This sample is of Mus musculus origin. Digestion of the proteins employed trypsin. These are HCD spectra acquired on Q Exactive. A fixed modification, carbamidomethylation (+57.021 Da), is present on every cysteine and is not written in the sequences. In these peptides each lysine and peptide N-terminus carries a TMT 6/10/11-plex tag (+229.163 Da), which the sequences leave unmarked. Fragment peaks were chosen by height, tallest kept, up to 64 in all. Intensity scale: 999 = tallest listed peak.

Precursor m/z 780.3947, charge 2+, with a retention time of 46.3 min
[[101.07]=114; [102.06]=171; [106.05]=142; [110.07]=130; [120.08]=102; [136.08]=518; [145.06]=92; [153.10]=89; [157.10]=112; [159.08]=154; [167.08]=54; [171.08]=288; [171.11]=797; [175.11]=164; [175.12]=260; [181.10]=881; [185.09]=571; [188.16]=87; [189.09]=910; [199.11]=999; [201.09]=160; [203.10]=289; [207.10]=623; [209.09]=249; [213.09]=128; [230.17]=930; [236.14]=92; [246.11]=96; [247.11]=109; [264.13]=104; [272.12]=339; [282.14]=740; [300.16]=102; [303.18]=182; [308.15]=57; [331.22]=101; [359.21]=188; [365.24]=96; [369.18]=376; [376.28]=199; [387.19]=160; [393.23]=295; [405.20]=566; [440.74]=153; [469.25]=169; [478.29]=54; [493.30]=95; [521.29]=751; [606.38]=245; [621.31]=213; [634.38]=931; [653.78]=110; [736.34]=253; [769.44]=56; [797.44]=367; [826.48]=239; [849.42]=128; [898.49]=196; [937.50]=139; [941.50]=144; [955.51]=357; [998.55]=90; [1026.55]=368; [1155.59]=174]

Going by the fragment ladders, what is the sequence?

From precursor m/z 780.3947 and charge 2+, the neutral mass comes to 1558.775 Da.

The y ladder begins at 19.018 (water plus a proton) and is read from the C-terminus:
y1 106.05: +87.03 = S
y2 207.10: +101.05 = T
y3 308.15: +101.05 = T
y4 405.20: +97.05 = P
Between the last y ion and the whole peptide (MH+): 1154.58 = residues left unassigned

Stepping through the b ions from the N-terminus, beginning from a proton (1.007):
b1 393.23: +392.22 = Y with the terminal +229.16
b2 521.29: +128.06 = Q
b3 634.38: +113.09 = L/I
b4 797.44: +163.06 = Y
b5 898.49: +101.05 = T
b6 955.51: +57.02 = G
b7 1026.55: +71.04 = A
b8 1155.59: +129.04 = E

The peptide comes out as YQLYTGAEPTTS, calculated mass 1558.772 Da. Caveat: nothing in these steps tells L from I.

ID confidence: confident, 99%
Peak assignments: b3 at 634.38, intact tag at 230.17, y2-H2O at 189.09, b2 at 521.29, int PTT-H2O at 282.14, y2 at 207.10, y4 at 405.20, immonium Y at 136.08, b7 at 1026.55, b4 at 797.44, b6 at 955.51, b1 at 393.23, a3 at 606.38, b5 at 898.49, b8 at 1155.59, immonium E at 102.06, y4-H2O at 387.19, y1 at 106.05, b6-H2O at 937.50, immonium Q at 101.07, int PTT at 300.16, a1 at 365.24, a2 at 493.30, a7 at 998.55, y3 at 308.15, a4 at 769.44